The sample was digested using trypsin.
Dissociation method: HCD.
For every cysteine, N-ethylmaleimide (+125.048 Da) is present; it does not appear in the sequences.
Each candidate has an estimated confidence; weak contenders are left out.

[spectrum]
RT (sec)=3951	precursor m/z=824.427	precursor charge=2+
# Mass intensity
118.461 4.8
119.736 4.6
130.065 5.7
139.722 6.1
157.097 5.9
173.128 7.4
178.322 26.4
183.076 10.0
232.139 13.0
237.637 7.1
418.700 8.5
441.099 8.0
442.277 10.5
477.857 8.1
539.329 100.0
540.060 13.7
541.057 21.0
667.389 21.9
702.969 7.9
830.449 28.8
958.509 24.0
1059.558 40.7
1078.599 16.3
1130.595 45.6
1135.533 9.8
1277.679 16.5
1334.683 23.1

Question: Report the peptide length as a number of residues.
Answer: 15 residues.

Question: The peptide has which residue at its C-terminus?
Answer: Arginine, R.

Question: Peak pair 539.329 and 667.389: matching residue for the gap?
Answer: That is a gap of 128.060, so it matches glutamine (Q) (residue mass 128.059).

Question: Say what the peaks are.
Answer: b_2-H2O 183.076, y_2 232.139, y_4 442.277, y_5 539.329, y_6 667.389, y_7 830.449, y_8 958.509, y_9 1059.558, y_10 1130.595, y_12 1334.683

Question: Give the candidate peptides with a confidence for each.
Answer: EALGFATQYQPPLGR
Estimated confidence: 99%

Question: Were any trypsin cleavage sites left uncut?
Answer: Count: 0.

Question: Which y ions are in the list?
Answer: y2, y4, y5, y6, y7, y8, y9, y10 and y12.